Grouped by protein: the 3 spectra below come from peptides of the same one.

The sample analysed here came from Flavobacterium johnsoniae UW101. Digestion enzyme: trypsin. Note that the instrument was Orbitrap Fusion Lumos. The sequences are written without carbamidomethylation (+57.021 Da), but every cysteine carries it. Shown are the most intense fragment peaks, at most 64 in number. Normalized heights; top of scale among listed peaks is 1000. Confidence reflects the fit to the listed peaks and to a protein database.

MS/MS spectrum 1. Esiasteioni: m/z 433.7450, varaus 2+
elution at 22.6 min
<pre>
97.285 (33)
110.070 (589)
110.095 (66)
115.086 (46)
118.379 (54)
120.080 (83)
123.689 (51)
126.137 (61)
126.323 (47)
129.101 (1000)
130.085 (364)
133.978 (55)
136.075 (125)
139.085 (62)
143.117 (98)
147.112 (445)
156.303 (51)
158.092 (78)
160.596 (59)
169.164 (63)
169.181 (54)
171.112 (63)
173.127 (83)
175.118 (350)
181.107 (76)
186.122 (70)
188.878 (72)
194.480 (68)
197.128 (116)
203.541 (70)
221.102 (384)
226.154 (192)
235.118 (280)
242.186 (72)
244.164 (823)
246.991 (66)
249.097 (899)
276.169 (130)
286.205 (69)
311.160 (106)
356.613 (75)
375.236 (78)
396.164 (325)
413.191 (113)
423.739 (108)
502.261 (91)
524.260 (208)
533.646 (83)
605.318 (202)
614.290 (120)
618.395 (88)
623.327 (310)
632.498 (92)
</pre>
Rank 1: (pyro)-QHFKVPK
Probability correct: 99%
Peak annotations: 110.070 is imm. H, 120.080 is imm. F, 129.101 is y1-18, 130.085 is y1-17, 147.112 is y1, 197.128 is int. VP, 221.102 is a2, 226.154 is y2-18, 244.164 is y2, 249.097 is b2, 276.169 is int. FK, 375.236 is int. FKV, 396.164 is b3, 524.260 is b4, 605.318 is b5-18, 618.395 is y5, 623.327 is b5

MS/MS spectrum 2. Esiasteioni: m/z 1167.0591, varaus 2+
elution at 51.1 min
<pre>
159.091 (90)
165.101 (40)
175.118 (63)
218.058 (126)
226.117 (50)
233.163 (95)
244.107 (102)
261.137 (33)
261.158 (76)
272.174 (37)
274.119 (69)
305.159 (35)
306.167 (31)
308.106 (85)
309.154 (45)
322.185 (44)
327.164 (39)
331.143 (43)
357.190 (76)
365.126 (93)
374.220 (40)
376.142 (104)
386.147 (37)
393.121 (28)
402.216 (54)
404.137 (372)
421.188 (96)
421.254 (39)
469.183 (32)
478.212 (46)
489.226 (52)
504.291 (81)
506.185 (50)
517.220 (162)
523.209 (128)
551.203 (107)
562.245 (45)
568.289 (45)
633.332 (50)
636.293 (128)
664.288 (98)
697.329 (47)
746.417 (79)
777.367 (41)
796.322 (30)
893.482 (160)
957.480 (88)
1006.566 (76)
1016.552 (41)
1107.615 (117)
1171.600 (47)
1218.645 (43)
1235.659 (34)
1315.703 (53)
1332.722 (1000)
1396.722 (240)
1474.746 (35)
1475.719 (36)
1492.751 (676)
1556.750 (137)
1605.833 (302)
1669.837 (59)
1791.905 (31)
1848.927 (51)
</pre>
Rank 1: IFCGWICPQTIFLEM(ox)VFR
Probability correct: 99%
Peak annotations: 159.091 is imm. W, 175.118 is y1, 233.163 is a2, 261.158 is b2, 305.159 is y2-17, 309.154 is int. PQT-18, 322.185 is y2, 327.164 is int. PQT, 357.190 is int. GWI, 365.126 is int. FCG, 386.147 is int. CPQ, 404.137 is int. CGW, 421.188 is b3, 421.254 is y3, 478.212 is b4, 504.291 is y4-64, 517.220 is int. CGWI, 551.203 is int. FCGW, 568.289 is y4, 633.332 is y5-64, 636.293 is a5, 664.288 is b5, 697.329 is y5, 746.417 is y6-64, 777.367 is b6, 893.482 is y7-64, 957.480 is y7, 1006.566 is y8-64, 1107.615 is y9-64, 1332.722 is y11-64, 1396.722 is y11, 1492.751 is y12-64, 1556.750 is y12, 1605.833 is y13-64, 1669.837 is y13, 1791.905 is y14-64, 1848.927 is y15-64

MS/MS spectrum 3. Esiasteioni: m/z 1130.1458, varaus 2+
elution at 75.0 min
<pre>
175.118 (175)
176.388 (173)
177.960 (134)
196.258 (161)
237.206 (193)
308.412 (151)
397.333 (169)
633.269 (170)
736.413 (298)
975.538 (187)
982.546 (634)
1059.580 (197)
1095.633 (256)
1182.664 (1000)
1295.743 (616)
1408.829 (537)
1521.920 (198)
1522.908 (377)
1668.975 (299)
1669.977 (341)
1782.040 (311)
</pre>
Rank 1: GYSAVLFILLSIFVGMLFLR
Probability correct: 99%
Peak annotations: 175.118 is y1, 736.413 is y6, 982.546 is y8, 1095.633 is y9, 1182.664 is y10, 1295.743 is y11, 1408.829 is y12, 1521.920 is y13, 1668.975 is y14, 1669.977 is y14 13C

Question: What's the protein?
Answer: 4Fe-4S ferredoxin, iron-sulfur binding domain protein (Fjoh_2539, A5FGW2).

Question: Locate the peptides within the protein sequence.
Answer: IFCGWICPQTIFLEMVFR (108-125), GYSAVLFILLSIFVGMLFLR (340-359), QHFKVPK (417-423).

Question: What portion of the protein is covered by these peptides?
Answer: The protein has 472 residues and they cover 45 of them (10%).